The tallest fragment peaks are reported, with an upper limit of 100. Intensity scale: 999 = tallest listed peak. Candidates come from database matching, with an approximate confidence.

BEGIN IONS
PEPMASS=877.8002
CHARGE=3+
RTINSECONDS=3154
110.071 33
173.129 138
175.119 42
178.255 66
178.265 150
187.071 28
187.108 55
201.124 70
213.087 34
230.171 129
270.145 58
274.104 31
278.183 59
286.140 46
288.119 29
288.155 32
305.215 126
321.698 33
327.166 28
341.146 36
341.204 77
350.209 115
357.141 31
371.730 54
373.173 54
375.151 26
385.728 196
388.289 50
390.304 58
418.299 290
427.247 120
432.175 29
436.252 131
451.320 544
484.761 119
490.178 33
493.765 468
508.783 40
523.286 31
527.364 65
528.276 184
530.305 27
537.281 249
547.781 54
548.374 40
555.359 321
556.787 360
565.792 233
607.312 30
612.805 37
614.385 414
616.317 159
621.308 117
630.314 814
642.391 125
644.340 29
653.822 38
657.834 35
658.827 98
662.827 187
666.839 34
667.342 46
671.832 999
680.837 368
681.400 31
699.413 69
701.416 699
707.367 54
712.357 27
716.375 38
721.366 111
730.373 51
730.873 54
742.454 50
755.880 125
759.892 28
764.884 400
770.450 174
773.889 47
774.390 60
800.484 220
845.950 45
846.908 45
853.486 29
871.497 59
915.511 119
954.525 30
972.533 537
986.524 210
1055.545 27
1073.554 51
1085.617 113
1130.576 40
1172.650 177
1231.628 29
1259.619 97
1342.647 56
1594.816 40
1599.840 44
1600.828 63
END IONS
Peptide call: [+304.2071]-LHSGATDSGETVSIGDVSYK[+304.2071] (99%)
Molecular formula: C101[13C]14H185N25[15N]4O40
Precursor mass error: +3.9 ppm
Intensity explained: 84%
Bonds covered: 19 of 19
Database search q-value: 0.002
Species: Mus musculus
Measured neutral mass: 2630.379 Da
Annotation: 671.832 -> b11-H2O^2 | 630.314 -> b10^2 | 701.416 -> y3 | 451.320 -> y1 | 972.533 -> y6 | 493.765 -> b7^2 | 614.385 -> y2 | 764.884 -> b13-H2O^2 | 680.837 -> b11^2 | 556.787 -> b9-H2O^2 | 555.359 -> b2 | 418.299 -> b1 | 537.281 -> b8^2 | 565.792 -> b9^2 | 800.484 -> y4 | 986.524 -> b7 | 385.728 -> b5^2 | 528.276 -> b8-H2O^2 | 1172.650 -> y8 | 770.450 -> b5 | 173.129 -> int(TV-CO) | 436.252 -> b6^2 | 305.215 -> tag ion | 642.391 -> b3 | 427.247 -> b6-H2O^2 | 915.511 -> y5 | 484.761 -> b7-H2O^2 | 621.308 -> b10-H2O^2 | 350.209 -> b4^2 | 1085.617 -> y7 | 721.366 -> b12-H2O^2 | 1259.619 -> b10 | 341.204 -> b4-H2O^2 | 201.124 -> int(TV) | 699.413 -> b4 | 527.364 -> a2 | 774.390 -> b13^2 iso1 | 871.497 -> b6 | 278.183 -> b2^2 | 270.145 -> int(TVS-H2O) | 390.304 -> a1 | 1342.647 -> b11-H2O | 187.108 -> int(VS) | 373.173 -> int(SIGD) | 730.873 -> b12^2 iso1 | 730.373 -> b12^2 | 1073.554 -> b8 | 742.454 -> a5 | 773.889 -> b13^2 | 286.140 -> int(IGD) | 1130.576 -> b9 | 110.071 -> immonium H | 321.698 -> b3^2 | 288.155 -> int(TVS) | 681.400 -> b4-H2O | 274.104 -> int(SGE) | 954.525 -> y6-H2O | 288.119 -> int(ATD) | 853.486 -> b6-H2O | 1231.628 -> a10 | 187.071 -> int(GE) | 1055.545 -> b8-H2O | 375.151 -> int(ATDS)

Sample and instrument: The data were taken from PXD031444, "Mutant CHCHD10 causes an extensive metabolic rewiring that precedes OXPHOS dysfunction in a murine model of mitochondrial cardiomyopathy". organism=Mus musculus. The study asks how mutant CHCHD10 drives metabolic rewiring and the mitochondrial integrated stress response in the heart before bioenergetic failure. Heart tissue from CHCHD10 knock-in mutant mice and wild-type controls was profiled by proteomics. Conditions of this sample: material: heart. Proteolytic enzyme: trypsin. MS/MS on Orbitrap Fusion Lumos, fragmentation by HCD.